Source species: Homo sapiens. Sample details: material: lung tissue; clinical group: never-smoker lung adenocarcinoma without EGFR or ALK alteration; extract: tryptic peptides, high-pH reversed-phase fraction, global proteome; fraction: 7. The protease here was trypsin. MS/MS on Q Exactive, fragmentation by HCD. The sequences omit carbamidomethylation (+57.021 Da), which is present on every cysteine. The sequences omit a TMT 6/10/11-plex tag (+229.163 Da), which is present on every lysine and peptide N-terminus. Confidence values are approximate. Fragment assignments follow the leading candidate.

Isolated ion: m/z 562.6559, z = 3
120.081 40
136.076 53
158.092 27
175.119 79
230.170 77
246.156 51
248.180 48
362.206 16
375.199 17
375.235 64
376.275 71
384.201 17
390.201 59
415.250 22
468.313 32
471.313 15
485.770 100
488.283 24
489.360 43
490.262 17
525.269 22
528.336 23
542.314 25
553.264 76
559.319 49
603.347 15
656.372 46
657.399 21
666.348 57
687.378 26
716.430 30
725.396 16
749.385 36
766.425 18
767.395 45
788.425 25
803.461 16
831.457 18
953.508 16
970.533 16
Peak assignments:
- y1, 175.12
- y3, 375.24
- y4, 490.26
- y5, 603.35
- y6, 716.43
- y7, 831.46
- b6, 970.53
- b6++, 485.77
- b7++, 542.31
- b9++, 656.37
- y1-NH3, 158.09
- b2-NH3, 468.31
- b4-NH3, 725.40
- b6-NH3, 953.51
- intact tag, 230.17
Match: VRPCIDLIDSLR
Posterior probability: 0.99
Formula: C70[13C]4H129N20[15N]O21S
Calculated monoisotopic mass: 1684.9497 Da
Mass error: -2.3 ppm
Cleavages seen: 6 of 11
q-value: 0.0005
Measured neutral mass: 1684.946 Da
Stretches of unproven order: V1-I5, S10-L11